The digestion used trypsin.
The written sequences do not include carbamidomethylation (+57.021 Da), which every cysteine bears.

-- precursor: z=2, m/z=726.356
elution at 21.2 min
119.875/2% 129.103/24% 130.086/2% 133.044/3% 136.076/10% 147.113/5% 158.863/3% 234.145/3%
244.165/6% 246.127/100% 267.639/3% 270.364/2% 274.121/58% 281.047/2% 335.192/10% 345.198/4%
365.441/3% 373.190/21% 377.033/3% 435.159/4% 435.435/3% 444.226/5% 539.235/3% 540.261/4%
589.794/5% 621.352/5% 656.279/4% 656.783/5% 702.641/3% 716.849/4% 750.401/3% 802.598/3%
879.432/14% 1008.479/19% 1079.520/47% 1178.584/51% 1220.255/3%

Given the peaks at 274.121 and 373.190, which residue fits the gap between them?
Observed 99.069, residue mass 99.068, matched to valine (V).

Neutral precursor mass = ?
Multiplying (m/z − 1.00728) by 2 gives a neutral mass of 1450.697 Da.

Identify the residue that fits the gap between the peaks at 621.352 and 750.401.
The two peaks differ by 129.049; this matches glutamate (E), residue mass 129.043.

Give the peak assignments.
147.113 y1 +K
234.145 y2 +S
335.192 y3 +T
621.352 y6 +TGK
750.401 y7 +E
879.432 y8 +E
1008.479 y9 +E
1079.520 y10 +A
540.261 y10++
1178.584 y11 +V
589.794 y11++
274.121 b2 +CI
373.190 b3 +V
444.226 b4 +A
129.103 y1-H2O
130.086 y1-NH3
133.044 a1
246.127 a2
345.198 a3

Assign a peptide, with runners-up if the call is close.
CIVAEEETGKTSK
Estimated probability: 99%

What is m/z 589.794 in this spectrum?
That peak, m/z 589.794, is y11++: the last 11 residues (VAEEETGKTSK), charge 2+.

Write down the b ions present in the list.
b2, b3 and b4.

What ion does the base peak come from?
The peak at m/z 246.127 is assigned to a2, which represents the first 2 residues (CI), charge 1+, minus CO.

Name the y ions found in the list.
y1, y2, y3, y6, y7, y8, y9, y10 and y11.